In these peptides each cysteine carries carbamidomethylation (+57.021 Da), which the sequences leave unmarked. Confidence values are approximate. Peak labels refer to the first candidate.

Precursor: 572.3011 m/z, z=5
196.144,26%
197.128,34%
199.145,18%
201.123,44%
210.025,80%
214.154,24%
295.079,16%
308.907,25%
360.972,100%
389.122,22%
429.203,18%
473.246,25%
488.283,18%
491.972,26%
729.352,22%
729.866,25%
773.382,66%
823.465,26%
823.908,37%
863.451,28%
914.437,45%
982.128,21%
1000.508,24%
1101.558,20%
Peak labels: a(2) (214.154); b(9)-18^2 (488.283); y(13)^2 (729.866); y(14)^2 (773.382); y(15)^2 (823.908); y(7) (863.451); y(8) (1000.508); y(9) (1101.558)
Top candidate: QLPLKLGENAFTSSAQATHGSLFHFR (confidence 60%)

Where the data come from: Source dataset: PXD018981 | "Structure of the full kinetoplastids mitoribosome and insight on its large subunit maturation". Organisms in this study: Leishmania tarentolae and Trypanosoma cruzi cruzi. Protease for the digest: trypsin. Note that the instrument was Q Exactive.